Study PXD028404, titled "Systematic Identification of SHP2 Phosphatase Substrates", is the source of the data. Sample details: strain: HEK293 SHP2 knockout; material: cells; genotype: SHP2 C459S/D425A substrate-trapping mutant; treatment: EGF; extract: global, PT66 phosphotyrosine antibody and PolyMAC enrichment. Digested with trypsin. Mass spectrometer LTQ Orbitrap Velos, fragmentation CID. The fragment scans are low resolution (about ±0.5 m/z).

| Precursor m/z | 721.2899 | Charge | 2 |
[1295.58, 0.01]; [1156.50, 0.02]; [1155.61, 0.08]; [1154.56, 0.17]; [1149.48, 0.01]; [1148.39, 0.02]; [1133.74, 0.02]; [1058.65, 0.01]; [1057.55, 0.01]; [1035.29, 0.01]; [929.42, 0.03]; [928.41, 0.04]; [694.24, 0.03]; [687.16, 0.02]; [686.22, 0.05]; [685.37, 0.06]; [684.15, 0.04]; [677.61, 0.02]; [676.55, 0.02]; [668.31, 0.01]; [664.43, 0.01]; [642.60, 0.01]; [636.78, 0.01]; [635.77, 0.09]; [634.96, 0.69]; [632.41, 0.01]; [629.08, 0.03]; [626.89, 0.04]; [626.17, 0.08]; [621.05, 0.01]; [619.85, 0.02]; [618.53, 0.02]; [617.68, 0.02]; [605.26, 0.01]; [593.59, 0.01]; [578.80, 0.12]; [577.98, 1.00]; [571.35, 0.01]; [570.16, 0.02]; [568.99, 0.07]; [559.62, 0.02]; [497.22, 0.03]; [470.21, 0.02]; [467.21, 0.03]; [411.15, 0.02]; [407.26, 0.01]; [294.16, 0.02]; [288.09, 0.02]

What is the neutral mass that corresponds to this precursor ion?
That works out to 1440.565 Da: (m/z − 1.00728) × 2.

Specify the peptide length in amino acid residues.
10 residues.

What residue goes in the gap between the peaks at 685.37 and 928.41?
The spacing comes out at 243.04. That corresponds to tyrosine (Y) with phosphorylation, residue mass 243.03.

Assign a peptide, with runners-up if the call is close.
(+42.01)-MNPEY(+79.97)DYLFK (confident)

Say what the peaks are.
288.09 (b(2)), 497.22 (b(4)-17), 568.99 (y(8)-18(2+)), 577.98 (y(8)(2+)), 626.17 (y(9)-18(2+) or y(9)-17(2+)), 634.96 (y(9)(2+)), 685.37 (y(5)), 928.41 (y(6)), 929.42 (y(6) 13C), 1154.56 (y(8)), 1155.61 (y(8) 13C)

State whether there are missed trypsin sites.
No missed sites.

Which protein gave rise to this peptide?
Ras-related protein Rab-1A (RAB1A, P62820), residues 4 to 13; it is shared, with other genes numbering 1.